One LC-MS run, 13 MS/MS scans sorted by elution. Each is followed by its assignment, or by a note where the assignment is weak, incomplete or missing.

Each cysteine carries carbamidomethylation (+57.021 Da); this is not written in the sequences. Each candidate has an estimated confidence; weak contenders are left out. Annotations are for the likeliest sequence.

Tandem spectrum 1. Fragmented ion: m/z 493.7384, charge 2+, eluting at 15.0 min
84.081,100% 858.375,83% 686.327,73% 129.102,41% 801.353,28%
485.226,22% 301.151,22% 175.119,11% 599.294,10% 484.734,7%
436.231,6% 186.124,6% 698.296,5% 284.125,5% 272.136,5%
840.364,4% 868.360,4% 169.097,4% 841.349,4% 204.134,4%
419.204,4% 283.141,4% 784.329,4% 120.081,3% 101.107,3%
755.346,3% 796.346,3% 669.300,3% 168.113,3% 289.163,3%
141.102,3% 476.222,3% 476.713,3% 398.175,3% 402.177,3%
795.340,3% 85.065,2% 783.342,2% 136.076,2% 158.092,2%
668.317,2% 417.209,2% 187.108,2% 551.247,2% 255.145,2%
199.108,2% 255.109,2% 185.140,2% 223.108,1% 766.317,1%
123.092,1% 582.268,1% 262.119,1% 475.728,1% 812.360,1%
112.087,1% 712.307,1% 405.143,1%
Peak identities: y1 +R = 175.119; y2 +N = 289.163; y3 +F = 436.231; y4 +Y = 599.294; y5 +S = 686.327; y6 +N(deam) = 801.353; y7 +G = 858.375; b2 +KG = 186.124; b3 +N(deam) = 301.151; b5 +SY = 551.247; b7 +FN = 812.360; y1-NH3 = 158.092; y2-NH3 = 272.136; y3-NH3 = 419.204; y4-NH3 = 582.268; y5-H2O = 668.317; y5-NH3 = 669.300; y6-H2O = 783.342; y6-NH3 = 784.329; y7-H2O = 840.364; y7-NH3 = 841.349; b2-H2O = 168.113; b2-NH3 = 169.097; b3-H2O = 283.141; b3-NH3 = 284.125; b7-NH3 = 795.340; a1 = 101.107; precursor-H2O²⁺ = 484.734; precursor-NH3²⁺ = 485.226; int. FN = 262.119; int. SYF = 398.175; Imm-K-NH3 = 84.081; Imm-R-NH3 = 112.087; Imm-F = 120.081; Imm-Y = 136.076
Peptide: KGN(deam)SYFNR
Estimated probability: 99%
Theoretical neutral mass: 985.4617 Da
Precursor mass error: +0.5 ppm
Intensity explained: 83%
Backbone bonds with an ion: 7 of 7
Observed mass: 985.462 Da
Residues whose order the peaks leave open: none

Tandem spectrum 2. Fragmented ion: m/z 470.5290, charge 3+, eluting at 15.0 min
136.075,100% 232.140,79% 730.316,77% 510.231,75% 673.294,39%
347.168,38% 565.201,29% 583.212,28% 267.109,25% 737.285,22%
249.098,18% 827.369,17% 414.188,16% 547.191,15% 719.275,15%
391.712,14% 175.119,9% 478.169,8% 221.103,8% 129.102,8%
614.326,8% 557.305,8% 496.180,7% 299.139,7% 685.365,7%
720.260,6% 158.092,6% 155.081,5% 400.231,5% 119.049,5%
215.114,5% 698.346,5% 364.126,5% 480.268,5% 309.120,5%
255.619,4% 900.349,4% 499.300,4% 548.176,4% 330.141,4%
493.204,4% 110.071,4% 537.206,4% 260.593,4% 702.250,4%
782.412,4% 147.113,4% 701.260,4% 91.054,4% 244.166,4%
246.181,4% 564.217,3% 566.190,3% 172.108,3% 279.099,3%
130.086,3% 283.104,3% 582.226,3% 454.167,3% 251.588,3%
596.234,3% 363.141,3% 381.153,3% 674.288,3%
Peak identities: y1 +R = 175.119; y2 +G = 232.140; y3 +D = 347.168; y4 +Y = 510.231; y4²⁺ = 255.619; y5 +Y = 673.294; y6 +G = 730.316; y7 +P = 827.369; y7²⁺ = 414.188; b2 +EH = 267.109; b3 +N = 381.153; b4 +N(deam) = 496.180; b5 +S = 583.212; b7 +PG = 737.285; b8 +Y = 900.349; y1-NH3 = 158.092; y2-NH3 = 215.114; y3-NH3 = 330.141; y4-NH3 = 493.204; b2-H2O = 249.098; b3-H2O = 363.141; b3-NH3 = 364.126; b4-H2O = 478.169; b5-H2O = 565.201; b5-NH3 = 566.190; b5-H2O²⁺ = 283.104; b7-H2O = 719.275; b7-NH3 = 720.260; int. PG = 155.081; int. YD = 279.099; int. HNN(deam)S = 454.167; int. PGYYD = 596.234; Imm-H = 110.071; Imm-Y = 136.075
Peptide: EHNN(deam)SPGYYDGR
Estimated probability: 90%
Alternative assignments: EHN(deam)NSPGYYDGR (10%)
The doubt is over which residue is modified.
Theoretical neutral mass: 1408.5644 Da
Precursor mass error: +0.6 ppm
Intensity explained: 81%
Backbone bonds with an ion: 10 of 11
From protein: Ribulose bisphosphate carboxylase small subunit, chloroplastic (RBCS, A0A9D5BGR9)
Taxon: Pisum sativum
Observed mass: 1408.565 Da
Residues whose order the peaks leave open: E1-H2

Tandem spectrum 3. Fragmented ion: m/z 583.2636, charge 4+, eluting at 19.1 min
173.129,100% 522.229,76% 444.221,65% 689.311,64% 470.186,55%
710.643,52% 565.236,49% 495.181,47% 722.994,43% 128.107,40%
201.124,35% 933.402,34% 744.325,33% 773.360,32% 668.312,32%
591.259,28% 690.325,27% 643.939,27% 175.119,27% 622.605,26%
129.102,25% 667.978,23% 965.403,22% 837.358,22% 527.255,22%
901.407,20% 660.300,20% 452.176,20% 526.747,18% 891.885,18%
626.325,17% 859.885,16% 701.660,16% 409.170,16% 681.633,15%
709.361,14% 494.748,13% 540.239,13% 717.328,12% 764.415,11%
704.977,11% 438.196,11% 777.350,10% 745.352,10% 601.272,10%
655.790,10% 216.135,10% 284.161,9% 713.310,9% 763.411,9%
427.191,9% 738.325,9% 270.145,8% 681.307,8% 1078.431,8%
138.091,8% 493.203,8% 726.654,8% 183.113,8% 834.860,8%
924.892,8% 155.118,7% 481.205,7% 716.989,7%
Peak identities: y1 +R = 175.119; y4 +PGD = 444.221; y7 +MVM(diox) = 837.358; y9²⁺ +SK = 526.747; y11²⁺ +EE = 655.790; y12²⁺ +D = 713.310; y14²⁺ +DK = 834.860; y15²⁺ +N = 891.885; y16²⁺ +M(ox) = 965.403; y16³⁺ = 643.939; y17³⁺ +I = 681.633; y18³⁺ +S = 710.643; y19³⁺ +T = 744.325; b2 +VT = 201.124; b7 = 777.350; y4-NH3 = 427.191; y16-CH4SO²⁺ = 933.402; b2-H2O = 183.113; b3-H2O = 270.145; a2 = 173.129
Peptide: VTSIM(ox)NDKDEESKMVM(diox)PGDR
Estimated probability: 50%
Alternative assignments: VTSIM(ox)NDKDEESKM(diox)VMPGDR (40%)
The doubt is over which residue is modified.
Observed mass: 2329.025 Da

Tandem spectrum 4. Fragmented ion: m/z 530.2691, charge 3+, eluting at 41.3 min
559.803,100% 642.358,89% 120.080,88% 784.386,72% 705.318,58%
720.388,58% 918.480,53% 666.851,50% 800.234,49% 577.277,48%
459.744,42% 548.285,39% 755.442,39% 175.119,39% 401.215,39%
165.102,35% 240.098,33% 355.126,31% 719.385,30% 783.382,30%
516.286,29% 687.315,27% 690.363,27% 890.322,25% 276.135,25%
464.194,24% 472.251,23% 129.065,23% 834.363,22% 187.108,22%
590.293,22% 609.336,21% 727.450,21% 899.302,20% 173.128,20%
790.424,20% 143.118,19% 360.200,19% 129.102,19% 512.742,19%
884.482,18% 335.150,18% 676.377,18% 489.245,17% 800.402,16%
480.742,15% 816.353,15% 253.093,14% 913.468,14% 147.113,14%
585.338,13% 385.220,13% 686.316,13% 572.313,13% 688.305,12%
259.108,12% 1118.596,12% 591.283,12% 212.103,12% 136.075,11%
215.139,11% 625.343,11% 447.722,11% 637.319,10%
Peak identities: y1 +R = 175.119; y3 +AN = 360.200; y4 +E = 489.245; y5 +T = 590.293; y6 +N(deam) = 705.318; y7 +E = 834.363; b3 +RLD = 385.220; b4 +S = 472.251; b5 +I = 585.338; b6 +G = 642.358; b7 +L = 755.442; b8 +E = 884.482; y6-H2O = 687.315; y7-H2O = 816.353; a7 = 727.450
Peptide: RLDSIGLEN(deam)TEANR
Estimated probability: 98%
Theoretical neutral mass: 1587.7853 Da
Precursor mass error: +0.1 ppm
Intensity explained: 24%
Backbone bonds with an ion: 10 of 13
Observed mass: 1587.785 Da
Residues whose order the peaks leave open: R1-D3, A12-N13

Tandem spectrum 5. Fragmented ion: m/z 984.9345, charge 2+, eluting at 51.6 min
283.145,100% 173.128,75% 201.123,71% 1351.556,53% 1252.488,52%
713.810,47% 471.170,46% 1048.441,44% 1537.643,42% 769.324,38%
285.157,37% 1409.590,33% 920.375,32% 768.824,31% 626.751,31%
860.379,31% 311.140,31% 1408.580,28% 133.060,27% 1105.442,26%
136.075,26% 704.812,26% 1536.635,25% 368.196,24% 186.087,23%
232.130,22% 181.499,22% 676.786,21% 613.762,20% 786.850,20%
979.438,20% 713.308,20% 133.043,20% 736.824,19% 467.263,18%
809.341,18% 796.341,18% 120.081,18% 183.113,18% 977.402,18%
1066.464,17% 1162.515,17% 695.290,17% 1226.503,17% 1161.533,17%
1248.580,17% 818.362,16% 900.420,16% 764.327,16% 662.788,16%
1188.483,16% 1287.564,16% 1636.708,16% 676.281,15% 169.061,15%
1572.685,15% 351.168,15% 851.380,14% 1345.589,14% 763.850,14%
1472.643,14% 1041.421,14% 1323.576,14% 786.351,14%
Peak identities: y1 +N = 133.060; y2 +V = 232.130; b2 +FY = 311.140; b3 +C = 471.170; b7 = 920.375; b8 +G = 977.402; b9 +A = 1048.441; b10 +G = 1105.442; b11 +M(ox) = 1252.488; b11²⁺ = 626.751; b12 +V = 1351.556; b12²⁺ = 676.281; b13 +G = 1408.580; b14 +Q(deam) = 1537.643; b14²⁺ = 769.324; b15 +V = 1636.708; b12-CH4SO = 1287.564; b15-CH4SO = 1572.685; b16-H2O²⁺ = 860.379; a2 = 283.145; int. VT-CO = 173.128; int. VT-H2O = 183.113; int. QG = 186.087; int. VT = 201.123; Imm-F = 120.081; Imm-C(cam) = 133.043; Imm-Y = 136.075; b12²⁺ M+1 = 676.786; b13 M+1 = 1409.590
Peptide: FYCSPHQGAGM(ox)VGQ(deam)VTVN
Estimated probability: 60%
Alternative assignments: FYCSPHQGAGM(ox)VGQVTVN isolated at M+1 (20%); FYCSPHQGAGM(ox)VGQVTVN(deam) (5%)
From protein: Plastocyanin, chloroplastic (PETE, P16002)
Taxon: Pisum sativum
Observed mass: 1967.854 Da

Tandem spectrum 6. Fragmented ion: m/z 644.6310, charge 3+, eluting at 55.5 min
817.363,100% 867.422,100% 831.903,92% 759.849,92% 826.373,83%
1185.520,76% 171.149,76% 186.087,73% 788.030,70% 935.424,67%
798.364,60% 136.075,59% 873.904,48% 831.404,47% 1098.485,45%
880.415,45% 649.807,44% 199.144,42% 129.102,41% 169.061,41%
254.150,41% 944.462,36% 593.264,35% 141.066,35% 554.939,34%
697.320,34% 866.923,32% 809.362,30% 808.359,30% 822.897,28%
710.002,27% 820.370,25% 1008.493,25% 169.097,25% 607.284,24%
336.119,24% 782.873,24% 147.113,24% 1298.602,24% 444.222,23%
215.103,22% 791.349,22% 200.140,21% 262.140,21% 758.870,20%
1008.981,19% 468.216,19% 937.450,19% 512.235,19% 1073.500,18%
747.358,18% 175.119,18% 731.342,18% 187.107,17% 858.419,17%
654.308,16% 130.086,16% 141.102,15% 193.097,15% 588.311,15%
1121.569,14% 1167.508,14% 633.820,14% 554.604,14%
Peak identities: y1 +K = 147.113; y2 +D = 262.140; y4 +SY = 512.235; y6 +GQ = 697.320; y7 +T = 798.364; y8 +H = 935.424; y8²⁺ = 468.216; y9 +Y = 1098.485; y10 +S = 1185.520; y10²⁺ = 593.264; y11 +L = 1298.602; y11²⁺ = 649.807; y12²⁺ +Y = 731.342; y13²⁺ +G = 759.849; y14²⁺ +N(deam) = 817.363; y15²⁺ +L = 873.904; b2 +AN = 186.087; y1-H2O = 129.102; y1-NH3 = 130.086; y10-H2O = 1167.508; y14-H2O²⁺ = 808.359; b2-NH3 = 169.061; int. N(deam)GY = 336.119; Imm-Y = 136.075
Peptide: ANLN(deam)GYLSYHTGQSYDK
Estimated probability: 99%
Theoretical neutral mass: 1930.8697 Da
Precursor mass error: +0.7 ppm
Intensity explained: 44%
Backbone bonds with an ion: 13 of 16
From protein: ATP-dependent Clp protease proteolytic subunit (KIW84_064407, A0A9D5AB12)
Taxon: Pisum sativum
Observed mass: 1930.871 Da
Residues whose order the peaks leave open: A1-N2, G12-Q13, S14-Y15

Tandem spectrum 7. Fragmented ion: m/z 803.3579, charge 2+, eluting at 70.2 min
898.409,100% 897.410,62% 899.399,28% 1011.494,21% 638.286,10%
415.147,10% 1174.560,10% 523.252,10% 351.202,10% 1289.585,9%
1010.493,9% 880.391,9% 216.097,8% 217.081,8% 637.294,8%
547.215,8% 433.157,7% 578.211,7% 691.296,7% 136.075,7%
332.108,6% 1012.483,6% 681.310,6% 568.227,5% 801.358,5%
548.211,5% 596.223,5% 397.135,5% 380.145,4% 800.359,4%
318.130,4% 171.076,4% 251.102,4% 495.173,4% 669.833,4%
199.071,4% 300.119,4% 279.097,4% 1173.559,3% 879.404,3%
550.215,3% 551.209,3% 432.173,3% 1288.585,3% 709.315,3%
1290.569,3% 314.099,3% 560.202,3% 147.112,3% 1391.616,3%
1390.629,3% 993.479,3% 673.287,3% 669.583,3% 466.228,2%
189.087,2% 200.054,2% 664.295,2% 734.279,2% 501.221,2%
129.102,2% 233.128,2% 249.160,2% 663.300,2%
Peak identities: y1 +K = 147.112; y3 +GF = 351.202; y4 +D = 466.228; y5 +G = 523.252; y6 +N = 637.294; y7 +Y = 800.359; y8 +P = 897.410; y9 +L = 1010.493; y10 +Y = 1173.559; y11 +D = 1288.585; b2 +TN(deam) = 217.081; b3 +T = 318.130; b4 +D = 433.157; b5 +Y = 596.223; y1-H2O = 129.102; y8-H2O = 879.404; y8-NH3 = 880.391; b2-H2O = 199.071; b2-NH3 = 200.054; b3-H2O = 300.119; b4-H2O = 415.147; b5-H2O = 578.211; b6-H2O = 691.296; a2 = 189.087; a5 = 568.227; int. N(deam)TD-H2O = 314.099; int. N(deam)TD = 332.108; int. TDY = 380.145; int. N(deam)TDY = 495.173; int. PYNGD = 547.215; Imm-Y = 136.075
Peptide: TN(deam)TDYLPYNGDGFK
Estimated probability: 95%
Theoretical neutral mass: 1604.6995 Da
Precursor mass error: +1.1 ppm
Intensity explained: 45%
Backbone bonds with an ion: 11 of 13
Observed mass: 1604.701 Da
Residues whose order the peaks leave open: T1-N2, G12-F13

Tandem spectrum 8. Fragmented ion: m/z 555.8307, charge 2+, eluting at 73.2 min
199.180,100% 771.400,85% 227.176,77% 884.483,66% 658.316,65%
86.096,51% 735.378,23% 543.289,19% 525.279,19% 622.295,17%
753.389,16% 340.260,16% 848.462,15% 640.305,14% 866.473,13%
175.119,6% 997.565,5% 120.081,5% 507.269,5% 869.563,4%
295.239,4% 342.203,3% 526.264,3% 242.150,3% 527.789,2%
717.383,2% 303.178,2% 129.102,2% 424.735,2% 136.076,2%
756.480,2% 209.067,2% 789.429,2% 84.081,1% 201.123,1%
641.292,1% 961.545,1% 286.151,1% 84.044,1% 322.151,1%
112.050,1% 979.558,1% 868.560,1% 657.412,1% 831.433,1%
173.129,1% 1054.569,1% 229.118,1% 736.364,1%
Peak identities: y1 +R = 175.119; y2 +Q = 303.178; y5 +PEQ(deam) = 658.316; y6 +I = 771.400; y7 +I = 884.483; y8 +L = 997.565; b2 +IL = 227.176; b3 +I = 340.260; y2-NH3 = 286.151; y5-H2O = 640.305; y5-NH3 = 641.292; y6-H2O = 753.389; y7-H2O = 866.473; y8-H2O = 979.558; a2 = 199.180; Imm-E-H2O = 84.044; Imm-L/I = 86.096
Peptide: ILIIPEQ(deam)QR
Estimated probability: 70%
Observed mass: 1109.647 Da

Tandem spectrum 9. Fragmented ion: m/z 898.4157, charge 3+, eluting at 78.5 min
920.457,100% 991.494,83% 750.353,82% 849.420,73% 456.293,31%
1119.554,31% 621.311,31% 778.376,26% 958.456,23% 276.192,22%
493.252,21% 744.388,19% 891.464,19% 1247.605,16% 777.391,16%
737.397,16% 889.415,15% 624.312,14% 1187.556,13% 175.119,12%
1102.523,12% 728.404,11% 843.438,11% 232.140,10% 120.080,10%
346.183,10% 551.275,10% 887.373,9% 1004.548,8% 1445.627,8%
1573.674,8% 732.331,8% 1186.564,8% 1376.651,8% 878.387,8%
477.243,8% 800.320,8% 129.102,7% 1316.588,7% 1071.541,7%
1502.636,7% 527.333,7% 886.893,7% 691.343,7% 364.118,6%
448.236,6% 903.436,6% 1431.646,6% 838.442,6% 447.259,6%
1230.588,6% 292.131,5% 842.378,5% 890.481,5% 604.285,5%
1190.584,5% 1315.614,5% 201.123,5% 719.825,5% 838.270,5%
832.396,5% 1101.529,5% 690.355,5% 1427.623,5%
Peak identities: y1 +R = 175.119; y2 +G = 232.140; y3 +N = 346.183; y4 +F = 493.252; y5 +Q = 621.311; y6 +E = 750.353; y7 +V = 849.420; y8 +A = 920.457; y9 +A = 991.494; y10 +Q = 1119.554; y11 +A = 1190.584; y12 +G = 1247.605; y13 +E = 1376.651; b5 = 477.243; b6 +F = 624.312; b7 +L = 737.397; b8 +T = 838.442; b12 = 1316.588; b13 +E = 1445.627; b14 +G = 1502.636; b15 +A = 1573.674; b17²⁺ +QA = 886.893; y5-NH3 = 604.285; y7-NH3 = 832.396; y8-NH3 = 903.436; y10-H2O = 1101.529; y10-NH3 = 1102.523; y10-H2O²⁺ = 551.275; y12-NH3 = 1230.588; b13-H2O = 1427.623; b16-H2O²⁺ = 842.378; b17-NH3²⁺ = 878.387; int. GYA = 292.131; int. TM(ox)D = 364.118; Imm-F = 120.080
Peptide: GKGYAFLTM(ox)DSEEGAQAAVEQFNGR isolated at M+1
Estimated probability: 99%
Theoretical neutral mass: 2691.2235 Da
Intensity explained: 67%
Backbone bonds with an ion: 17 of 24
From protein: RRM domain-containing protein (KIW84_023984, A0A9D4YED9)
Taxon: Pisum sativum
Observed mass: 2692.225 Da (M+1 peak)
Residues whose order the peaks leave open: G1-A5, M9-E12

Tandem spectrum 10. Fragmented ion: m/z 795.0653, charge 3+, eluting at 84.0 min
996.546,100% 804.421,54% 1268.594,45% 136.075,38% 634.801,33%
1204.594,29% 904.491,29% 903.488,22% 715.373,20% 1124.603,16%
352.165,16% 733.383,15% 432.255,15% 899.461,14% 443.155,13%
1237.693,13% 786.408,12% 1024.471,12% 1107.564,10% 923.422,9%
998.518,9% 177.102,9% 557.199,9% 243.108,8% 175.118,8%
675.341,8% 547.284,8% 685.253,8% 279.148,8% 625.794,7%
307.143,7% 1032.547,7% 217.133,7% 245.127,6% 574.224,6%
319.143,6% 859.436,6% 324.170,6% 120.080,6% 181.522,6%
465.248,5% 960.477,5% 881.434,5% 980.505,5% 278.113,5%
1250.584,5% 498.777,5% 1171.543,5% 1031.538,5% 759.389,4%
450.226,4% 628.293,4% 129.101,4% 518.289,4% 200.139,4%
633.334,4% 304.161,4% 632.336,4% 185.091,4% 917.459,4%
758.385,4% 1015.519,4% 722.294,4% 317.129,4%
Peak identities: y1 +R = 175.118; y4 +AVS = 432.255; y5 +N(deam) = 547.284; y6 +Q = 675.341; y8 +TM(ox) = 923.422; y9 +T = 1024.471; y10 +F = 1171.543; y11 +P = 1268.594; y11²⁺ = 634.801; b8 = 759.389; b10 +GT = 917.459; y2-NH3 = 245.127; y9-CH4SO = 960.477; y11-CH4SO = 1204.594; y11-H2O = 1250.584; y11-H2O²⁺ = 625.794; b2-H2O = 185.091; b7-H2O = 628.293; b11-H2O = 998.518; Imm-F = 120.080
Peptide: TTASGVELGTVVPFTTM(ox)QN(deam)AVSR
Estimated probability: 90%
Theoretical neutral mass: 2382.1737 Da
Precursor mass error: +0.2 ppm
Intensity explained: 30%
Backbone bonds with an ion: 10 of 22
From protein: Dihydrolipoamide acetyltransferase component of pyruvate dehydrogenase complex (KIW84_065047, A0A9D5A927)
Taxon: Pisum sativum
Observed mass: 2382.174 Da
Residues whose order the peaks leave open: T1-L8, G9-T10, T16-M17, A20-S22

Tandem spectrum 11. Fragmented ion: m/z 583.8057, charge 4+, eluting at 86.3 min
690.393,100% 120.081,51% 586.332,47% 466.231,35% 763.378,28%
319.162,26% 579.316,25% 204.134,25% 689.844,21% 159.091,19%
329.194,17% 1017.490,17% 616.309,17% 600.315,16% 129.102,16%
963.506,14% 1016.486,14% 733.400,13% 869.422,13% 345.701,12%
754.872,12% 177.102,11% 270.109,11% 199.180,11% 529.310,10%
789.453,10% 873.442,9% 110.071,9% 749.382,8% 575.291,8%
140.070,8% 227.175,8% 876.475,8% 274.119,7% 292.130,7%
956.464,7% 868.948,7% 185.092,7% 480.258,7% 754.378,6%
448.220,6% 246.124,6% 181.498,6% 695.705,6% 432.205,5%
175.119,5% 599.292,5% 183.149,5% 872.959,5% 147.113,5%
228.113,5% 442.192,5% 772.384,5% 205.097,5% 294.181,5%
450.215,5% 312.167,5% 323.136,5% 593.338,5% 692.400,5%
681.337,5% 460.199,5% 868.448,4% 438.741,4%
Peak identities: y1 +K = 147.113; y2 +G = 204.134; y3 +N(deam) = 319.162; y4 +F = 466.231; y5 +I = 579.316; y6 +I = 692.400; y7 +P = 789.453; y15²⁺ = 872.959; b13²⁺ = 772.384; y1-H2O = 129.102; y4-H2O = 448.220; b4-H2O = 442.192; b11-H2O²⁺ = 616.309; b12-H2O²⁺ = 689.844; b13-H2O²⁺ = 763.378; b15-H2O²⁺ = 868.448; int. HFF = 432.205; Imm-H = 110.071; Imm-F = 120.081; b15-H2O²⁺ M+1 = 868.948
Peptide: ETQTKPEGQIHFFPIIFN(deam)GK
Estimated probability: 90%
Theoretical neutral mass: 2331.1899 Da
Precursor mass error: +1.6 ppm
Intensity explained: 38%
Backbone bonds with an ion: 8 of 19
From protein: DUF3119 family protein (KIW84_041343, A0A9D4X9G4)
Taxon: Pisum sativum
Observed mass: 2331.194 Da
Residues whose order the peaks leave open: E1-K5, P6-F13

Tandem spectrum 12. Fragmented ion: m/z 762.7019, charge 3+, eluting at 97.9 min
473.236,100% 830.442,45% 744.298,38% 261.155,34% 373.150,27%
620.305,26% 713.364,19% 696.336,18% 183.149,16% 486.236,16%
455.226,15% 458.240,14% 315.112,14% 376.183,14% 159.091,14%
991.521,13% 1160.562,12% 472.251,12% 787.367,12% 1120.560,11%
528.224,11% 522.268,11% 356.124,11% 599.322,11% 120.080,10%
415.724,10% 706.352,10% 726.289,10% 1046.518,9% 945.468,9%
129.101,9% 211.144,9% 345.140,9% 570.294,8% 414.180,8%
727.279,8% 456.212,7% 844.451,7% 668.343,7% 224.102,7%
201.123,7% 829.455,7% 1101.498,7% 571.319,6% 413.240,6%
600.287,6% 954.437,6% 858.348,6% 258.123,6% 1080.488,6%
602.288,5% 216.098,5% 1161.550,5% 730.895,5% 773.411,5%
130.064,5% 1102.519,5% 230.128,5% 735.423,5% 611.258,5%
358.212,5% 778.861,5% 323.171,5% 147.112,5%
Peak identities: y1 +K = 147.112; y2 +N = 261.155; y3 +N(deam) = 376.183; y4 +P = 473.236; y5 +F = 620.305; y7 +PI = 830.442; y7²⁺ = 415.724; y8 +D = 945.468; y9 +T = 1046.518; y10 +N = 1160.562; y14²⁺ = 787.367; b2 +WA = 258.123; b3 +D = 373.150; b4 +I = 486.236; b5 +L = 599.322; b6 +N = 713.364; y1-H2O = 129.101; y4-H2O = 455.226; y4-NH3 = 456.212; y14-NH3²⁺ = 778.861; b6-NH3 = 696.336; a2 = 230.128; a4 = 458.240; int. PI-CO = 183.149; int. PI = 211.144; int. NT = 216.098; int. PGC = 315.112; int. PIF = 358.212; int. ADIL = 413.240; int. PGCV = 414.180; int. PGCVN = 528.224; int. PIFPN(deam) = 570.294; Imm-F = 120.080; Imm-W = 159.091
Peptide: WADILNPGCVNTDPIFPN(deam)NK
Estimated probability: 90%
Alternative assignments: WADILNPGCVNTDPIFPNN(deam)K (5%)
The doubt is over which residue is modified.
Theoretical neutral mass: 2285.0787 Da
Precursor mass error: +2.3 ppm
Intensity explained: 68%
Backbone bonds with an ion: 14 of 19
From protein: Chlorophyll a-b binding protein, chloroplastic (lhaB, Q41038)
Taxon: Pisum sativum
Observed mass: 2285.084 Da
Residues whose order the peaks leave open: W1-A2, P7-V10, P14-I15

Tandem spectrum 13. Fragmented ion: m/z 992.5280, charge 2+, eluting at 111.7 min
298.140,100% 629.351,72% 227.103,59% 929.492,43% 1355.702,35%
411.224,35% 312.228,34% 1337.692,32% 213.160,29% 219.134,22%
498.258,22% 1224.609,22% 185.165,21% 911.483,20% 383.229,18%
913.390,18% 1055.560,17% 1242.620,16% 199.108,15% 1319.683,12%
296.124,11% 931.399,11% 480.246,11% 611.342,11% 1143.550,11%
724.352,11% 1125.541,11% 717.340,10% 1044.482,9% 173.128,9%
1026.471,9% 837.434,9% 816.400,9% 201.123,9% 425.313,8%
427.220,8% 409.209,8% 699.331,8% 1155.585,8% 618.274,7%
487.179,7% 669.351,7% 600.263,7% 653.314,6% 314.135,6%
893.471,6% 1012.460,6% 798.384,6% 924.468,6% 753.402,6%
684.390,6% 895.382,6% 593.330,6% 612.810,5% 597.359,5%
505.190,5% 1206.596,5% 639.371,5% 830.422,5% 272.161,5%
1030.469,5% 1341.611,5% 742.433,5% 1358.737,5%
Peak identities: y2 +SI = 219.134; y6 = 629.351; y7 +L = 742.433; y10 +PES = 1055.560; b2 +VI = 213.160; b3 +V = 312.228; b4 +L = 425.313; b6 +N(deam)G = 597.359; b7 +S = 684.390; b10 +SGT = 929.492; b12 +PE = 1155.585; b13 +S = 1242.620; b14 +L = 1355.702; y2-H2O = 201.123; y6-H2O = 611.342; b10-H2O = 911.483; b13-H2O = 1224.609; b14-H2O = 1337.692; a2 = 185.165; int. TP = 199.108; int. PE = 227.103; int. ALS = 272.161; int. PES-H2O = 296.124; int. PEA = 298.140; int. PES = 314.135; int. LPEA = 411.224; int. PESL = 427.220; int. PEALS = 498.258; int. PESLPE = 653.314
Peptide: VIVLN(deam)GSSGTPESLPEALSI
Estimated probability: 95%
Theoretical neutral mass: 1983.0412 Da
Precursor mass error: +0.1 ppm
Intensity explained: 71%
Backbone bonds with an ion: 10 of 19
Observed mass: 1983.041 Da
Residues whose order the peaks leave open: V1-I2, N5-G6, S8-T10, P11-E12, P15-L18, S19-I20

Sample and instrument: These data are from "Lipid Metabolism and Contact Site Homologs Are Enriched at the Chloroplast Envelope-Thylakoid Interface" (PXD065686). Source organism: Lathyrus oleraceus. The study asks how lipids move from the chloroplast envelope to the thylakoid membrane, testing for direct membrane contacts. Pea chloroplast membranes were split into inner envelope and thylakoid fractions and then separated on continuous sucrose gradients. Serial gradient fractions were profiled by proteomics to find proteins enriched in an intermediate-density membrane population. Sample details: material: chloroplast membrane fraction; extract: sucrose gradient membrane fraction, in-gel tryptic digest. The sample was digested using trypsin. The mass spectrometer used for acquisition was Orbitrap Eclipse.